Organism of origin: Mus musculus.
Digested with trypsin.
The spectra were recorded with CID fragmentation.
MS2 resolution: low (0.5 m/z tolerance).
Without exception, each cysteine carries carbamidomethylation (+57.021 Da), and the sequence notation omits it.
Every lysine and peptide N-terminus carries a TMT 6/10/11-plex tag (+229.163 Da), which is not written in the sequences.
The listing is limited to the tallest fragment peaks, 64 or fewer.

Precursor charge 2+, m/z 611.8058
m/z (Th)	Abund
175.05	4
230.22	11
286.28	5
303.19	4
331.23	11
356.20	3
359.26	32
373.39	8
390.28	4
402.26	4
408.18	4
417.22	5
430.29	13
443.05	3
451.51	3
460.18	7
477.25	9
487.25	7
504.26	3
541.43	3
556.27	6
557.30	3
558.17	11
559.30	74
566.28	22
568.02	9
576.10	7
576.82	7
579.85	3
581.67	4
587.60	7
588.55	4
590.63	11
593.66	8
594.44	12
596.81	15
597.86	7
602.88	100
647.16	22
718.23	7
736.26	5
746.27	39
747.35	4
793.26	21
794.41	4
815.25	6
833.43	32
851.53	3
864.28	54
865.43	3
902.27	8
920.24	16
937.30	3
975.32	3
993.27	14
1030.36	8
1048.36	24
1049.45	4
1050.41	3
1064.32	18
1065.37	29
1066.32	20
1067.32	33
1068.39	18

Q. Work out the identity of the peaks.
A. 175.05 (y1), 230.22 (y4-H2O++), 303.19 (y2), 331.23 (a1), 359.26 (b1), 390.28 (y3), 402.26 (a2), 430.29 (b2), 460.18 (y4-NH3), 477.25 (y4), 487.25 (b3), 558.17 (y5-H2O), 576.10 (y5), 602.88 (prec-H2O++), 647.16 (b4), 736.26 (y6), 746.27 (b5), 747.35 (b5 iso1), 793.26 (y7), 794.41 (y7 iso1), 815.25 (b6-H2O), 833.43 (b6), 864.28 (y8), 865.43 (y8 iso1), 902.27 (b7-H2O), 920.24 (b7), 1030.36 (b8-H2O), 1048.36 (b8), 1049.45 (b8 iso1)

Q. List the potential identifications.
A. EAGCVSSQR
Match probability: 99%

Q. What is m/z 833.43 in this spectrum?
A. At m/z 833.43: b6, corresponding to the first 6 residues (EAGCVS), charge 1+.

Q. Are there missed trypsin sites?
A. It has none.

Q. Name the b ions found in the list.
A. b1, b2, b3, b4, b5, b6, b7 and b8.

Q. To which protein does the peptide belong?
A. 5-taurinomethyluridine-[tRNA] synthase subunit MTO1, mitochondrial (Mto1, Q923Z3), residues 491 to 499.